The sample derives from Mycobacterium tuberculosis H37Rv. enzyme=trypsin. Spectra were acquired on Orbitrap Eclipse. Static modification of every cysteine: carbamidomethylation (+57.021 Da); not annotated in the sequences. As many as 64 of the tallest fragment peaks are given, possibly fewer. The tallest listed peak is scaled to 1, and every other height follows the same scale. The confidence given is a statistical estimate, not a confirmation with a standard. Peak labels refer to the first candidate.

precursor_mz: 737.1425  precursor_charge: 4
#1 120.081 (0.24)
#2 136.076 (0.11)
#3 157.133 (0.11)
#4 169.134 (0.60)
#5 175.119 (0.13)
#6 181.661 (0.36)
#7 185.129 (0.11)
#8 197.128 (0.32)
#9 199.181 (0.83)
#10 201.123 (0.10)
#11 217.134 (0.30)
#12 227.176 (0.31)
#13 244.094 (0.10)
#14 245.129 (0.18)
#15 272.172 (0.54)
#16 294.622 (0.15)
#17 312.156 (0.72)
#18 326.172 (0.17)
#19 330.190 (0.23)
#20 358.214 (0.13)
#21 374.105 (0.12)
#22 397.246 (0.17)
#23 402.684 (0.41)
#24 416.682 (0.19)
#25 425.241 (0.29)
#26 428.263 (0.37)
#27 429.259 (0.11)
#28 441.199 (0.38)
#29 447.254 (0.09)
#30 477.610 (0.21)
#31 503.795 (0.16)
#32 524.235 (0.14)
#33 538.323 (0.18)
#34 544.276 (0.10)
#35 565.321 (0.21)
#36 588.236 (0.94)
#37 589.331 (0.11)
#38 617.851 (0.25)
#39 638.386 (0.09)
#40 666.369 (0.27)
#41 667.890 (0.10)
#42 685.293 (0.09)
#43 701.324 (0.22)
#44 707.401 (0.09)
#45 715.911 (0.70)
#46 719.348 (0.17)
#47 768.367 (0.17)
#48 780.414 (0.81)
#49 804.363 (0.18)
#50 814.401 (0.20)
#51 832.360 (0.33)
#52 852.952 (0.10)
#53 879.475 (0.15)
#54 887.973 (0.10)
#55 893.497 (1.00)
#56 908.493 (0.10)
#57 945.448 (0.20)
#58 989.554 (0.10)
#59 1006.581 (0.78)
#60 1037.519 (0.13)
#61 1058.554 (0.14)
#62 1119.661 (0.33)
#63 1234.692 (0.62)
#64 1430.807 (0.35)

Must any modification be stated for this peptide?
Yes, list oxidation on M7.

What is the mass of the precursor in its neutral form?
In daltons, 2944.541, from (m/z − 1.00728) × 4.

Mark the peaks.
- immonium F, 120.081
- internal LA-CO, 157.133
- internal PV-CO, 169.134
- y1, 175.119
- internal LA, 185.129
- internal PV, 197.128
- a2, 199.181
- internal PF-CO, 217.134
- b2, 227.176
- internal ADG, 244.094
- internal PF, 245.129
- y2, 272.172
- internal PVD, 312.156
- internal PVE, 326.172
- internal PFL, 358.214
- internal PVDI, 425.241
- y4, 428.263
- internal PVED, 441.199
- y8++, 447.254
- y13+++, 477.610
- y9++, 503.795
- internal PVDII, 538.323
- internal PFLAD, 544.276
- y5, 565.321
- internal PVEDM[Oxidation], 588.236
- y11++, 617.851
- y6, 666.369
- y13-NH3++, 707.401
- y13++, 715.911
- y7, 780.414
- b7, 814.401
- y17++, 887.973
- y8, 893.497
- y9-NH3, 989.554
- y9, 1006.581
- y10, 1119.661
- y11, 1234.692
- y13, 1430.807

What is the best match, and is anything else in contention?
1. ILPVEDM[Oxidation]PFLADGTPVDIILNTHGVPR (prob. 0.99)

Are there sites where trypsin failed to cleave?
Count: 0.

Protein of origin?
DNA-directed RNA polymerase subunit beta (rpoB, P9WGY9), residues 898 to 924.

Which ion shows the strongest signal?
The peak at m/z 893.497 belongs to y8, i.e. the last 8 residues (LNTHGVPR), charge 1+.